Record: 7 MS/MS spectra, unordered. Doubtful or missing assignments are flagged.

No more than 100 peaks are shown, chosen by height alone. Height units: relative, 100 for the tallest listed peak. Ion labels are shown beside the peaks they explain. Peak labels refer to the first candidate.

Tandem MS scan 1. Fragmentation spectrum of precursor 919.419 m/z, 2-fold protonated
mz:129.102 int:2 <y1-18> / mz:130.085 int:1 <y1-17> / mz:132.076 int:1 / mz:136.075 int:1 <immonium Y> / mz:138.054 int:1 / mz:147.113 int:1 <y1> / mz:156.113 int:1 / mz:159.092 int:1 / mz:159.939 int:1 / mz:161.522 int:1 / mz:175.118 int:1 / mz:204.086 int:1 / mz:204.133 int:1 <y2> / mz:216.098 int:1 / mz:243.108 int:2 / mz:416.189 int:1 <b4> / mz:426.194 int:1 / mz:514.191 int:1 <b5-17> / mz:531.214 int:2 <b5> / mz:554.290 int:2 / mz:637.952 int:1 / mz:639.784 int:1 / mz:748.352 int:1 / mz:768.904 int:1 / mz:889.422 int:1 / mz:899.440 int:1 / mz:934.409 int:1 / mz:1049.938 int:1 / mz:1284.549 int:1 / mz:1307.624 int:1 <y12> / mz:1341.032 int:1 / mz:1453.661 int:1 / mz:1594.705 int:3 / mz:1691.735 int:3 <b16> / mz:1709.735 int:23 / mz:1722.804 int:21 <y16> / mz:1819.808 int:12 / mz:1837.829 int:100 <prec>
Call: DSGRDYVSQFEGSALGK, carrying a sodium ion in place of a proton (+21.982 Da) at an undetermined site
Estimated probability: 40%

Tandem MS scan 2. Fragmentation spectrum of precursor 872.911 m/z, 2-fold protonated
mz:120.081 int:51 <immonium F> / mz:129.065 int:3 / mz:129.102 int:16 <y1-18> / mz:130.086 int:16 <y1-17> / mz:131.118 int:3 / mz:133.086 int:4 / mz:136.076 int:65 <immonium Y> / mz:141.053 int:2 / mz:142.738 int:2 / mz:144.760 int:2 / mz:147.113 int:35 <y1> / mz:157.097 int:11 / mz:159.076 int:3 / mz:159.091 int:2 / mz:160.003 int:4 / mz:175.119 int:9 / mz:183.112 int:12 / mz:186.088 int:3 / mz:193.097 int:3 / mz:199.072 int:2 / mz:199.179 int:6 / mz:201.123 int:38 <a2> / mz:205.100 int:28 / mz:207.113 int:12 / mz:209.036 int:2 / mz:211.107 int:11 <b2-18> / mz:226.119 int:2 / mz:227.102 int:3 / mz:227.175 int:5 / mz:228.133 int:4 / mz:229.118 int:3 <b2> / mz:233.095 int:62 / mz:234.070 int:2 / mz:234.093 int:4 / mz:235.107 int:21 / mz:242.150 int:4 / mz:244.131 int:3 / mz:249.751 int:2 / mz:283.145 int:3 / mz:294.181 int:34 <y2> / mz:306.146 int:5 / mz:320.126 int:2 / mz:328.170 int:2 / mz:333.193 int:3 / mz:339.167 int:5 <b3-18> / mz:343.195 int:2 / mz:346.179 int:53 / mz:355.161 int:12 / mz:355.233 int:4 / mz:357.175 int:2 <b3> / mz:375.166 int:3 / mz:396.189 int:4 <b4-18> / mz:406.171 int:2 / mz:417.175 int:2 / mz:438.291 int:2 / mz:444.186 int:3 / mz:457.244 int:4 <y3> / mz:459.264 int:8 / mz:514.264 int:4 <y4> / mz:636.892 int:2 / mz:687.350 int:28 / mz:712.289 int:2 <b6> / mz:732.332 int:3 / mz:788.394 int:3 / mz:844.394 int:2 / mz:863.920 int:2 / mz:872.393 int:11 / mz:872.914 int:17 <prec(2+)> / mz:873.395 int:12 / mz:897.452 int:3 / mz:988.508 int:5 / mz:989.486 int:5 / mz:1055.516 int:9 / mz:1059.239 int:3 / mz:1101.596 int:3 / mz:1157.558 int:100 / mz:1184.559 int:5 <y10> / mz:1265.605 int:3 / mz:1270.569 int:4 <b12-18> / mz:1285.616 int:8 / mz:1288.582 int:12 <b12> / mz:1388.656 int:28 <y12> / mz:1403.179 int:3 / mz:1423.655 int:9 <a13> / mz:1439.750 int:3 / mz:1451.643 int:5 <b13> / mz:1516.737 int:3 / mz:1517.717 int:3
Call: EVQGFESATFLGYFK, carrying a sodium ion in place of a proton (+21.982 Da) at an undetermined site
Estimated probability: 90%

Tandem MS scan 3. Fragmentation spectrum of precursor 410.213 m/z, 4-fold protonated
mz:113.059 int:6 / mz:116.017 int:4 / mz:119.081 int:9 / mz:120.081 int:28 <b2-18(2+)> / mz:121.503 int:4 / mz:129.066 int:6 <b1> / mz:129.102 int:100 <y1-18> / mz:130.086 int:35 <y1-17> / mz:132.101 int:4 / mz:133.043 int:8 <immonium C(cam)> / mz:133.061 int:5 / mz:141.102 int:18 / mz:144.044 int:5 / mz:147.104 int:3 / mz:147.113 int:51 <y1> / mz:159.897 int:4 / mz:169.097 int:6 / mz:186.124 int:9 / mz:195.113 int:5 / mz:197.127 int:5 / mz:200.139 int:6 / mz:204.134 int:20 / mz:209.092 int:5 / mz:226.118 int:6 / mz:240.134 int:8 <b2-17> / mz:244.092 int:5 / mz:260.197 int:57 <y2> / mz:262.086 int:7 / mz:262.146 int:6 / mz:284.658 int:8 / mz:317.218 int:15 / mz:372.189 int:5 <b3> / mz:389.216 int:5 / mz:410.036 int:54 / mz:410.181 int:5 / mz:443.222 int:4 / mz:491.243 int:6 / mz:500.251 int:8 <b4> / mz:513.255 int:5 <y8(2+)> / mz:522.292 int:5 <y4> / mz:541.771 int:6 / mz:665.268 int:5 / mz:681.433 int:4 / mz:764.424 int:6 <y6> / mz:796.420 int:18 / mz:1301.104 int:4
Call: [Carbamidomethyl]-AKDQLTC[Carbamidomethyl]NKFDLK
Estimated probability: 60%
Next best: AKD[Carbamidomethyl]QLTC[Carbamidomethyl]NKFDLK - 5%
Too few site-determining ions to place the modification firmly.

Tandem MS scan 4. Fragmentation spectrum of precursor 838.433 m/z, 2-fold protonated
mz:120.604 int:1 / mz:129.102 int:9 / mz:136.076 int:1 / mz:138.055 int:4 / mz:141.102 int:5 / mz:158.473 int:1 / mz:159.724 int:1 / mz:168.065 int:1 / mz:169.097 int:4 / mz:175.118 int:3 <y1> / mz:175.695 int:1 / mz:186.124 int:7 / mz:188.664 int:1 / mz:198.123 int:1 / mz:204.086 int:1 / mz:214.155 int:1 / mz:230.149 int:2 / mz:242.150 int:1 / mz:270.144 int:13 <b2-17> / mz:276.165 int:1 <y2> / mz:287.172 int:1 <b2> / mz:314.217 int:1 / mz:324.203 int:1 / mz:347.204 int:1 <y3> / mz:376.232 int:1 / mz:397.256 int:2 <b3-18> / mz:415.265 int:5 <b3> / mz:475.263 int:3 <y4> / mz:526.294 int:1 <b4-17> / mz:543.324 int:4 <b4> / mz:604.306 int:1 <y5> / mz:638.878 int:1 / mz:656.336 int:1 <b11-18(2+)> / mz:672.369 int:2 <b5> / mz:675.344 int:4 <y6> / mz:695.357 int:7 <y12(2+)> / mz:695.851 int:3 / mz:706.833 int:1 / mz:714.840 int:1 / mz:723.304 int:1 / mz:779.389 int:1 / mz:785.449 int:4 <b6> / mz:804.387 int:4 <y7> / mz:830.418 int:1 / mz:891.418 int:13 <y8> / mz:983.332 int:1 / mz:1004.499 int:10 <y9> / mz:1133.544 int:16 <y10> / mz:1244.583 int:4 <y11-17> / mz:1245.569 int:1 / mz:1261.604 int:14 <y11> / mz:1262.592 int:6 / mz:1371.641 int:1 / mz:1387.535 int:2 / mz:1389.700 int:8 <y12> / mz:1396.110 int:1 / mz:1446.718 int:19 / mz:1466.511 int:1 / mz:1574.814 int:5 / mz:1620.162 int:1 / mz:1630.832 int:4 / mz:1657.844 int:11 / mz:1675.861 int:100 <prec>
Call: [Carbamidomethyl]-TKKQELSEAEQATR
Estimated probability: 40%
Next best: TK[Carbamidomethyl]KQELSEAEQATR - 35%
Too few site-determining ions to place the modification firmly.

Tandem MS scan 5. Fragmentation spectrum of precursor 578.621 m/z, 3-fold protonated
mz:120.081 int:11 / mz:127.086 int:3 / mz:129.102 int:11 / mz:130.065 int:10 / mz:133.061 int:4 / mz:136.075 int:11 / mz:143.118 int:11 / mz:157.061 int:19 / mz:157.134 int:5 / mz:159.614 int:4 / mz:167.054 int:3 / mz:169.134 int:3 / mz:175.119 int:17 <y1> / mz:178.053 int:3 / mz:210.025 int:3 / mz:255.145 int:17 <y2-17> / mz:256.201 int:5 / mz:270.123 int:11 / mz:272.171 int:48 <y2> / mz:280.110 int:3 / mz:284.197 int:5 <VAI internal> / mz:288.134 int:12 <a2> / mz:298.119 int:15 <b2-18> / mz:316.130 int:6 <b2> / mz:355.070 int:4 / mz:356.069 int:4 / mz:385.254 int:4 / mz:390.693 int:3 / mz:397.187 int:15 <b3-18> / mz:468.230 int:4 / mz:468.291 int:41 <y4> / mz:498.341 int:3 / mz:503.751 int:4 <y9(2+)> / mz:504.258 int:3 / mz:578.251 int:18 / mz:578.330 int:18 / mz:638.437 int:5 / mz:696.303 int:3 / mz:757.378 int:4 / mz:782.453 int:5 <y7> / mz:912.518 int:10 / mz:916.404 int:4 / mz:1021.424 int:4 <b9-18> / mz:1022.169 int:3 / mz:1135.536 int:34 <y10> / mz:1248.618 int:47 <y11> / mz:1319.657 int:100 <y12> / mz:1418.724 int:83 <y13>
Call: EWVAIESDSVQPVPR with a sodium ion in place of a proton (+21.982 Da); the site is not settled
Estimated probability: 90%

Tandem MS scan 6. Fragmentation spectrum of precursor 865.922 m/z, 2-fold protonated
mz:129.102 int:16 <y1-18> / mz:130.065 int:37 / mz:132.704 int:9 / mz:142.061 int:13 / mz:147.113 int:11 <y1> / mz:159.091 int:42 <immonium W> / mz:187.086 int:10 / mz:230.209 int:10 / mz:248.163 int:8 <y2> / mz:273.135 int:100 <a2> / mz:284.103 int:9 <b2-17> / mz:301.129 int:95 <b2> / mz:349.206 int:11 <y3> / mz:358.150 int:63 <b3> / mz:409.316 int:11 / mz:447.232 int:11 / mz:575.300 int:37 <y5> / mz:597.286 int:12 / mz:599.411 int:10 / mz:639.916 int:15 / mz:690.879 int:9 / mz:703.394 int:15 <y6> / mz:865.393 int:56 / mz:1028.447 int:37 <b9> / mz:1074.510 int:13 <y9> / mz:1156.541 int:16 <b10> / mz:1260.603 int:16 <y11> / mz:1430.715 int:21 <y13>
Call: NWGLSVYADKPETTK and a sodium ion in place of a proton (+21.982 Da), position not fixed by the fragments
Estimated probability: 90%

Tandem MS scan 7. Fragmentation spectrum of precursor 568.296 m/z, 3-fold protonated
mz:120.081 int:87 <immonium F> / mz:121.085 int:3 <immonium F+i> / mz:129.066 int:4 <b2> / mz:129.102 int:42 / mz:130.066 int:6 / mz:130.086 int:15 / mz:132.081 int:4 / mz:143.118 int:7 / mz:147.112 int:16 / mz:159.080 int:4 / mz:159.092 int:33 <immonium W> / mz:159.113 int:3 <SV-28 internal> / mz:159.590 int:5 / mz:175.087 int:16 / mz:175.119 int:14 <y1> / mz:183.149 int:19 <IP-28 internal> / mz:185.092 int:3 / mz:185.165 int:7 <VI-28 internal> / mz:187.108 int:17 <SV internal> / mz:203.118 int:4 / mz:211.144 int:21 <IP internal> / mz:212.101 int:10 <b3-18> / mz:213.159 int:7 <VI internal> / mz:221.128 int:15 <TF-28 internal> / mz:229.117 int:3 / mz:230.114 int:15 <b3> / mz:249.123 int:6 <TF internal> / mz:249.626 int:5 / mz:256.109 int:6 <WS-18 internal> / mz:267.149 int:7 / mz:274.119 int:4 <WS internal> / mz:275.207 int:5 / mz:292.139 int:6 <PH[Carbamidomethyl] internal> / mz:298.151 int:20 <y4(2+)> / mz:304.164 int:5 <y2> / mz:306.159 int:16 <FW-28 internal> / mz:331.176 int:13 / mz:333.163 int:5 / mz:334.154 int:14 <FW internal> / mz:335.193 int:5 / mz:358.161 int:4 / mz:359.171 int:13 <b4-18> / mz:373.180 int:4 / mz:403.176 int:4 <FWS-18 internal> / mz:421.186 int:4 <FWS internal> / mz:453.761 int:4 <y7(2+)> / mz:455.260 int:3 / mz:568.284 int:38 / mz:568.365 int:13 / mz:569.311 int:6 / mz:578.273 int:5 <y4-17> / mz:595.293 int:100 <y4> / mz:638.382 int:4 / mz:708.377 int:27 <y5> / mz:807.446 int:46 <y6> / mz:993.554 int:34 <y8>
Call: AGTFFWSVVIPH[Carbamidomethyl]ER
Estimated probability: 70%

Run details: Sampled organism(s): Homo sapiens. Cleavage enzyme: trypsin. Acquired on Q Exactive. Fragment m/z values are singly charged equivalents where a charge could be assigned, and as recorded otherwise.